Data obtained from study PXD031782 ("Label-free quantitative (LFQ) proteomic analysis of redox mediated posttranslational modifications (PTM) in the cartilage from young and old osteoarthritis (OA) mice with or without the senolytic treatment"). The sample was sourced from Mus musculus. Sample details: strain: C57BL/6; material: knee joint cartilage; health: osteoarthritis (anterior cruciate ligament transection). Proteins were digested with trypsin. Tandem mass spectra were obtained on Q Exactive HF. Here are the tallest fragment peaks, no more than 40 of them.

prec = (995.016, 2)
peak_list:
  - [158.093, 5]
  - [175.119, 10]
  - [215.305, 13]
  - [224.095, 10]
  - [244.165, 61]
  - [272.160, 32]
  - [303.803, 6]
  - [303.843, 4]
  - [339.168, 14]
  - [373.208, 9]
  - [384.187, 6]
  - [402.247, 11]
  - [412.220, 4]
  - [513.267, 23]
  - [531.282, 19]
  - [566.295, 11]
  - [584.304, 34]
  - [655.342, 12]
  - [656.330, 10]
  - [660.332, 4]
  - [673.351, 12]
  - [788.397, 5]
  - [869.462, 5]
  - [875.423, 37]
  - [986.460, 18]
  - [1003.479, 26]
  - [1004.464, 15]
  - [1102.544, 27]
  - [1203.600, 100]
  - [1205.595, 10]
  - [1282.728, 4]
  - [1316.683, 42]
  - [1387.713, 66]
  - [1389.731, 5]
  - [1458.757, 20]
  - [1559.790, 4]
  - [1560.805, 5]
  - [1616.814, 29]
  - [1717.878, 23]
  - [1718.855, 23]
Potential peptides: none found